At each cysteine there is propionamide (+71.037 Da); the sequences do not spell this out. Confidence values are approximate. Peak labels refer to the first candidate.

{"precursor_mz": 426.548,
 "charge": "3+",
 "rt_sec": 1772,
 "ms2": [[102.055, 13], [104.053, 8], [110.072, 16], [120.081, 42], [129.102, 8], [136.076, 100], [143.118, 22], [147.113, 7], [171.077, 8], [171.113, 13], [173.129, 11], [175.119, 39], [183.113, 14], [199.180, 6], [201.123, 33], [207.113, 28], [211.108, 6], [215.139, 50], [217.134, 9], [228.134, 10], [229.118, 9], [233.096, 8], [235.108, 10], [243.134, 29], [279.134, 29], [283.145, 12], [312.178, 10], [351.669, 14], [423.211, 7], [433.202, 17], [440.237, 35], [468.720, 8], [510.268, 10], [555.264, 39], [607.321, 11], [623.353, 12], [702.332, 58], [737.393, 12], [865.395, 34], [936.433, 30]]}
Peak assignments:
175.119 → y1+
312.178 → y2+
440.237 → y3+
555.264 → y4+
702.332 → y5+
351.669 → y5++
865.395 → y6+
433.202 → y6++
936.433 → y7+
468.720 → y7++
243.134 → b2+
423.211 → y3-NH3+
215.139 → a2+
143.118 → internal VA-CO
171.113 → internal VA
201.123 → internal EV-CO
207.113 → internal AY-CO
211.108 → internal EV-H2O
229.118 → internal EV
235.108 → internal AY
102.055 → E immonium
110.072 → H immonium
120.081 → F immonium
136.076 → Y immonium
Proposed peptides:
#1 LEVAYFDQHR - confident, 99%
Bonds covered: 8 of 9
Observed mass: 1276.622 Da

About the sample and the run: The protein sample was treated with trypsin for digestion. Spectra were acquired on Q Exactive.